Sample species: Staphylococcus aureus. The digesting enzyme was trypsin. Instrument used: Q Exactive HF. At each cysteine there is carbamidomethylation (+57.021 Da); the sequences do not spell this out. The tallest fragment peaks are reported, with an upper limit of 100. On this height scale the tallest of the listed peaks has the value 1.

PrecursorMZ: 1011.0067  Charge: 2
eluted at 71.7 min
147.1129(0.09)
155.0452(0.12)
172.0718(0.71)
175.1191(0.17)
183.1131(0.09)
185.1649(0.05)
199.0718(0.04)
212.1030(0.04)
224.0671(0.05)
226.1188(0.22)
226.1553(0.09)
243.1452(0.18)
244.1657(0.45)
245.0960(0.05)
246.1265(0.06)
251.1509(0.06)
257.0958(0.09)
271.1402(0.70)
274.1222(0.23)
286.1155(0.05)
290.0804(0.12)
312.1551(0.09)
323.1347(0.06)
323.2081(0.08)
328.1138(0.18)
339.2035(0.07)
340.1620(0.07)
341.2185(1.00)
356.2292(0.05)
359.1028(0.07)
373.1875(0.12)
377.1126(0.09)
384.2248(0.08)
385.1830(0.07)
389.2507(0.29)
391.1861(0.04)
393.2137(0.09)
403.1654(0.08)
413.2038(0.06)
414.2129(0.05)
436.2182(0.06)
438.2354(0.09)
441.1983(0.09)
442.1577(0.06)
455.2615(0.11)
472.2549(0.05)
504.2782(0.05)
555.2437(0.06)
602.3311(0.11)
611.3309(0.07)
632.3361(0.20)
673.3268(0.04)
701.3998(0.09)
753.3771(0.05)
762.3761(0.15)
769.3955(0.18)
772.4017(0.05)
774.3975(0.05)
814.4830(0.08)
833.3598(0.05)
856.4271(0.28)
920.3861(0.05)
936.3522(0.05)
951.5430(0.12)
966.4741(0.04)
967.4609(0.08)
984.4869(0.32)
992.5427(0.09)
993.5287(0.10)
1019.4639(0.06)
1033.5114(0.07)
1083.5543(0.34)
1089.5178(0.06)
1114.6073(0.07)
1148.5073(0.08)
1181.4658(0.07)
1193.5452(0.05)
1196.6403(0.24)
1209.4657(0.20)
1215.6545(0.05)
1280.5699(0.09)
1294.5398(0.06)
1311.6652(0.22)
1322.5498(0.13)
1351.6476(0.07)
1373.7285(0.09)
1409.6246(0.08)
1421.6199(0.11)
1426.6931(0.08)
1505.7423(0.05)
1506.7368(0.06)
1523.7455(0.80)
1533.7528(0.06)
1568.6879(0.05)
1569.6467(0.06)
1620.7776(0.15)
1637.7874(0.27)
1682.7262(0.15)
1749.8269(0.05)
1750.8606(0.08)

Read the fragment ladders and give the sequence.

Converting the precursor at m/z 1011.0067 (2+) to neutral mass gives 2019.999 Da.

In the y series, reading runs from the C-terminus and begins at water plus a proton (19.018):
y1 175.1191: +156.1013 = R
y3 389.2507: +214.1316 = a gap, perhaps L/I + T
y4 504.2782: +115.0275 = D
y ion 632.3361: +128.0579 = a gap, perhaps Q, or A + G
y ion 769.3955: +137.0594 = H
y ion 856.4271: +87.0316 = S
y ion 984.4869: +128.0598 = Q
y ion 1083.5543: +99.0674 = V
y ion 1196.6403: +113.0860 = L/I
y ion 1311.6652: +115.0249 = D
y ion 1426.6931: +115.0279 = D
y ion 1523.7455: +97.0524 = P
y ion 1637.7874: +114.0419 = N
y ion 1750.8606: +113.0732 = L/I
MH+ - last y ion: 270.15 = a gap, perhaps N + R

Take a proton (1.007) as the start and read the b series from the N-terminus:
b2 172.0718: +171.0645 = a gap, perhaps G + N
b3 271.1402: +99.0684 = V
b4 384.2248: +113.0846 = L/I

The steps fix [gap 171.0645]VLNPDDLVQSH[gap 128.0579]D[gap 214.1316]R, where a mass stands for residues that they leave open. L stands for leucine or isoleucine, which have the same mass.

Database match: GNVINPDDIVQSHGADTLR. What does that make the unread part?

171.0645 Da is GN, whose residues add up to 171.064.
128.0579 Da is GA, whose residues add up to 128.059.
214.1316 Da is TL, whose residues add up to 214.132.
The whole peptide comes to 2019.997 Da, against 2019.999 measured.

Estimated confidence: 99%
Marked peaks: 155.0452 b2-NH3 | 172.0718 b2 | 175.1191 y1 | 212.1030 internal NP | 243.1452 a3 | 271.1402 b3 | 328.1138 internal PDD | 356.2292 a4 | 384.2248 b4 | 389.2507 y3 | 441.1983 internal PDDI | 442.1577 internal NPDD | 504.2782 y4 | 632.3361 y6 | 753.3771 y14-H2O++ | 762.3761 y14++ | 769.3955 y7 | 856.4271 y8 | 966.4741 y9-H2O | 967.4609 y9-NH3 | 984.4869 y9 | 1083.5543 y10 | 1196.6403 y11 | 1311.6652 y12 | 1426.6931 y13 | 1505.7423 y14-H2O | 1506.7368 y14-H2O iso1 | 1523.7455 y14 | 1637.7874 y15 | 1750.8606 y16
Another precursor seems to contribute: ICESCGTTYHLVFNPPK, charge 2, m/z 1011.97; its peaks: 147.1129 y1 | 244.1657 y2 | 274.1222 b2 | 341.2185 y3 | 403.1654 b3 | 455.2615 y4 | 602.3311 y5 | 701.3998 y6 | 814.4830 y7 | 951.5430 y8 | 1114.6073 y9 | 1209.4657 b10 | 1215.6545 y10 | 1322.5498 b11 | 1373.7285 y12 | 1421.6199 b12 | 1533.7528 y13 | 1568.6879 b13 | 1620.7776 y14 | 1682.7262 b14 | 1749.8269 y15